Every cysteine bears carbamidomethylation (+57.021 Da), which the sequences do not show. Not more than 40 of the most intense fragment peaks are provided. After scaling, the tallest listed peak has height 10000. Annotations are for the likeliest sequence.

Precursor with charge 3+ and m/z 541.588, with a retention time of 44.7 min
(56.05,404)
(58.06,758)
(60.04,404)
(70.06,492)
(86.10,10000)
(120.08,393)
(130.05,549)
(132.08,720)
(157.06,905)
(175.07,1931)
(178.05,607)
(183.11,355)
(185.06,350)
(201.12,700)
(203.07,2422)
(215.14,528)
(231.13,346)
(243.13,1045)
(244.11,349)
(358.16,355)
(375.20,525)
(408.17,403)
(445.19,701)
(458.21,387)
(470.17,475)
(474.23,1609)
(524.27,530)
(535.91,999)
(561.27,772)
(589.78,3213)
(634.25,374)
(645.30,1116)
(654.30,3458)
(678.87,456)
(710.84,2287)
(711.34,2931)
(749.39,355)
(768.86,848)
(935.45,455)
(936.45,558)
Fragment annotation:
y_6: 749.39
y_6++: 375.20
y_8: 935.45
y_9++: 561.27
y_10++: 589.78
y_11++: 654.30
y_12++: 710.84
y_12+++: 474.23
b_2: 203.07
b_4: 445.19
y_11-H2O++: 645.30
b_2-H2O: 185.06
a_2: 175.07
precursor-NH3+++: 535.91
IE-CO internal: 215.14
IE internal: 243.13
GW internal: 244.11
DIE internal: 358.16
imm(P): 70.06
imm(L/I): 86.10
y_12++ M+1: 711.34
Candidate peptides: {"SDIEGWDAGRYPEK": "highly likely"}
Modified residues: none | Source protein: Large ribosomal subunit protein uL22 (rpl22P, I3R7Q4) | Order not shown by the fragments: S1-D2, D7-A8, G9-K14

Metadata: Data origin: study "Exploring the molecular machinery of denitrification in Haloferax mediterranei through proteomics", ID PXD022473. Species sampled: Haloferax mediterranei ATCC 33500. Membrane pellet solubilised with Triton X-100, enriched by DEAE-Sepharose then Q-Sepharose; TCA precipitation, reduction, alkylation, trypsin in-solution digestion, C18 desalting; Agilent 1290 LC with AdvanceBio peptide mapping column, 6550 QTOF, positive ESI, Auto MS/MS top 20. Sample details: strain: R-4 (ATCC 33500); material: membrane fraction (detergent micelles); genotype: wild type; treatment: anaerobic with 50 mM nitrate (denitrifying); time: 6 days anaerobic incubation; medium: 20% salt water with 0.5% yeast extract; extract: Triton X-100 solubilised membrane proteins; method: reversed-phase peptide LC, positive ESI QTOF, Auto MS/MS. Cleavage enzyme: trypsin. Fragmentation mode: CID.